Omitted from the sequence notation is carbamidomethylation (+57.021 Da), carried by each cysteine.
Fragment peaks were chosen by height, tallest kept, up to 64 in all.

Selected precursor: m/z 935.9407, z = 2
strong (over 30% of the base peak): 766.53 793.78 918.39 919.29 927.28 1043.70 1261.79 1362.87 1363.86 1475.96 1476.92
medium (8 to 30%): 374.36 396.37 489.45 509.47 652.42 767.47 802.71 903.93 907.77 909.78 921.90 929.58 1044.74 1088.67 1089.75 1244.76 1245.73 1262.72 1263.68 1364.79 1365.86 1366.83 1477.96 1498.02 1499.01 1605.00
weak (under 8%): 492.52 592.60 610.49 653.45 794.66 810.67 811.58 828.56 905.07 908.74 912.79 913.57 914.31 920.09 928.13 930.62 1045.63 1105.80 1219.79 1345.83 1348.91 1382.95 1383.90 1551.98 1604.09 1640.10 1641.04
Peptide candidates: {"GPLQLTW(+31.99)NYNYDAAGR": "90%"}
Elemental formula: C83H119N23O27
Precursor mass error: +1.2 ppm
Share of listed intensity explained: 76%
Backbone bonds with an ion: 12 of 15
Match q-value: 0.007
What each peak is:
- 374.36: y4+
- 396.37: b4+
- 489.45: y5+
- 492.52: b5-NH3+
- 509.47: b5+
- 592.60: b6-H2O+
- 610.49: b6+
- 652.42: y6+
- 653.45: y6+ isotope
- 766.53: y7+
- 767.47: y7+ isotope
- 793.78: y13-H2O++
- 802.71: y13++
- 810.67: b7-H2O+
- 811.58: b7-NH3+
- 828.56: b7+
- 907.77: y15++
- 912.79: y8-NH3+
- 927.28: p-H2O++
- 929.58: y8+
- 930.62: y8+ isotope
- 1043.70: y9+
- 1044.74: y9+ isotope
- 1088.67: b9-NH3+
- 1089.75: b9-NH3+ isotope
- 1105.80: b9+
- 1219.79: b10+
- 1244.76: y10-NH3+
- 1261.79: y10+
- 1262.72: y10+ isotope
- 1345.83: y11-NH3+
- 1362.87: y11+
- 1363.86: y11+ isotope
- 1382.95: b11+
- 1383.90: b11+ isotope
- 1475.96: y12+
- 1476.92: y12+ isotope
- 1498.02: b12+
- 1499.01: b12+ isotope
- 1551.98: b13-NH3+
- 1604.09: y13+
- 1640.10: b14+
- 1641.04: b14+ isotope

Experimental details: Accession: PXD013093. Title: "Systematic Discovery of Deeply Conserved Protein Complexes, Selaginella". The sample is from Selaginella moellendorffii. Experimental condition: run type: fraction series; material: green tissue; extract: native protein extract, size exclusion chromatography; fraction: SEC fraction 33. Cleavage enzyme: trypsin. The mass spectrometer used for acquisition was Orbitrap Fusion Lumos. Fragment m/z values are accurate only to about 0.5.